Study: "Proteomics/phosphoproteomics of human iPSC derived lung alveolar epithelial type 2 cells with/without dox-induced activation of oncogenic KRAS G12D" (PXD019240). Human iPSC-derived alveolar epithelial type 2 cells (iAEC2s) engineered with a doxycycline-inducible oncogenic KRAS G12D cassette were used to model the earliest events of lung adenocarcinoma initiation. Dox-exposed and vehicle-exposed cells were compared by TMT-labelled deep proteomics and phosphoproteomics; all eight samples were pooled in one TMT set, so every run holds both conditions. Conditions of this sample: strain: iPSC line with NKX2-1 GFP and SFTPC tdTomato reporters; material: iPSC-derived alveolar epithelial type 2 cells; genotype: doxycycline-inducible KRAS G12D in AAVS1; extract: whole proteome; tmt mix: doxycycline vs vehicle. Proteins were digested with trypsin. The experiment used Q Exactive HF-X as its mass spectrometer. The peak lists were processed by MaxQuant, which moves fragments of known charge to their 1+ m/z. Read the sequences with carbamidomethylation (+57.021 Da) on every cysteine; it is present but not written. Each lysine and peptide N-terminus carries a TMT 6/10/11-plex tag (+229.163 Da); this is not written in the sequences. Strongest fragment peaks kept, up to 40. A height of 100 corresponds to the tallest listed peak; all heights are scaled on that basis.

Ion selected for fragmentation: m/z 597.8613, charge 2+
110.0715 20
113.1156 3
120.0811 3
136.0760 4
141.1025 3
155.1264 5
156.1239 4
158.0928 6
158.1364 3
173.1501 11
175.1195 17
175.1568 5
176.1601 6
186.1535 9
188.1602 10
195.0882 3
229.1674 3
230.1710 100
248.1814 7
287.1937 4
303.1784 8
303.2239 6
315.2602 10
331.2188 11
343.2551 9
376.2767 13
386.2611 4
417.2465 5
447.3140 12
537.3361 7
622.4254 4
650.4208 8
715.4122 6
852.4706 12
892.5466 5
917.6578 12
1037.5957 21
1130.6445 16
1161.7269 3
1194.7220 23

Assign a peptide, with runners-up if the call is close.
{"IHGLLEAGR": "near certain, 99%"}

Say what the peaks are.
Imm-H (110.0715), y1-NH3 (158.0928), y1 (175.1195), whole tag (230.1710), y3 (303.1784), a1 (315.2602), b1 (343.2551), b3 (537.3361), a4 (622.4254), b4 (650.4208), y7 (715.4122), y8 (852.4706), b6 (892.5466), prec (1194.7220)

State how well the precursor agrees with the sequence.
m/z (calc) = 597.8614; error = -0.2 ppm.